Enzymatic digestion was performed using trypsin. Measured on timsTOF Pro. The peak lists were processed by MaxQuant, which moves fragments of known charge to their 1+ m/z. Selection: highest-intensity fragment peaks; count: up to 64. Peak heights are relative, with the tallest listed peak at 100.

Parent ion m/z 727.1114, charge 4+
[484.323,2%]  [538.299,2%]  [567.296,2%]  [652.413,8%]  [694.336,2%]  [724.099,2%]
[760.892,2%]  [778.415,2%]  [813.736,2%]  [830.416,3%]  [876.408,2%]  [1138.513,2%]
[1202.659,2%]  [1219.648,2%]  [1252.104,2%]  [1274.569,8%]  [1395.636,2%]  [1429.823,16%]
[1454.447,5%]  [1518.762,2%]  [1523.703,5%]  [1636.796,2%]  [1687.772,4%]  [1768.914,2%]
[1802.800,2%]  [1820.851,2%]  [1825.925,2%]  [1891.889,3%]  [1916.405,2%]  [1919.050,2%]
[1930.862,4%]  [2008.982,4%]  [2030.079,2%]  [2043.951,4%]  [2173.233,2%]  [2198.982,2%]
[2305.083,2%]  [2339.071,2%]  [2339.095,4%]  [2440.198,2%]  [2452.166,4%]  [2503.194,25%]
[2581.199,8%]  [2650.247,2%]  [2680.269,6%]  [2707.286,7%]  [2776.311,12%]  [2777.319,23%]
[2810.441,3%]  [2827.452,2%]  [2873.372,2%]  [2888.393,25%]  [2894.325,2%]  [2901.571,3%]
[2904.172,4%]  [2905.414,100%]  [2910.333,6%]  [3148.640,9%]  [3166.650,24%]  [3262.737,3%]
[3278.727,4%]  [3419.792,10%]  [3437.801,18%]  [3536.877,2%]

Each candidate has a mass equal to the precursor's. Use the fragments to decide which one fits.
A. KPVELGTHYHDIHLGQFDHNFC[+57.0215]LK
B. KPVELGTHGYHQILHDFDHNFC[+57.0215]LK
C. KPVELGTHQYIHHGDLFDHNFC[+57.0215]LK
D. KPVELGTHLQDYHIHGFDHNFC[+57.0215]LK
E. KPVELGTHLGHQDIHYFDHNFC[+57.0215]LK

D, that is, KPVELGTHLQDYHIHGFDHNFC[+57.0215]LK. b and y ion matches: 9 for A, 9 for B, 9 for C, 16 for D and 10 for E.

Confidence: 99%
Fragment matches: 2905.414 parent; 2777.319 y23; 1274.569 y10; 2581.199 y21; 2680.269 y22; 1930.862 y15; 2043.951 y16; 2339.095 b20; 2452.166 y20; 1687.772 y13; 1518.762 b13; 1825.925 b16; 2339.071 y19; 567.296 y4; 1802.800 y14; 1768.914 b15; 694.336 y11^2